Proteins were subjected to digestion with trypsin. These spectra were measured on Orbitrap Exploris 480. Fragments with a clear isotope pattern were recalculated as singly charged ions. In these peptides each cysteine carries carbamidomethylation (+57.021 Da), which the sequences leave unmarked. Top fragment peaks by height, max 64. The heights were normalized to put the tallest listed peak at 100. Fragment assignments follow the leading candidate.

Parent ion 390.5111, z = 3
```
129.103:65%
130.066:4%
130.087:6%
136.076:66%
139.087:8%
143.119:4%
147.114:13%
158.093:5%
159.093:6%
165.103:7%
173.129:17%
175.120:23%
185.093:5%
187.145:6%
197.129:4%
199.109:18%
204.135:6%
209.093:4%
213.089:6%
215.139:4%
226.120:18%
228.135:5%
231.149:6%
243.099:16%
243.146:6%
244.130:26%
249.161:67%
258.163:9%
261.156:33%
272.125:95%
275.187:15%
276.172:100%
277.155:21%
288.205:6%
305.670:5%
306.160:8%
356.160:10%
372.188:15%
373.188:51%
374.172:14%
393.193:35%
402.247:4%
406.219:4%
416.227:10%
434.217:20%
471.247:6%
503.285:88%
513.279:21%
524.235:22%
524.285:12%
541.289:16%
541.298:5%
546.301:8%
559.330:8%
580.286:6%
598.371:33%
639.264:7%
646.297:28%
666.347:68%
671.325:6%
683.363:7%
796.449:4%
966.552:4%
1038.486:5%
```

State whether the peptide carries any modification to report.
Negative.

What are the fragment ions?
136.08 (imm(Y)) | 158.09 (y1-NH3) | 175.12 (y1) | 306.16 (y2) | 393.19 (y3) | 406.22 (a3) | 434.22 (b3) | 524.24 (y4) | 639.26 (y5) | 646.30 (b5)

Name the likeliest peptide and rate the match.
NRYPDMSMR
Certainty: 0.99

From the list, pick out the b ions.
b3 and b5.

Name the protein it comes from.
Pituitary homeobox 1 (PITX1, P78337), residues 111 to 119.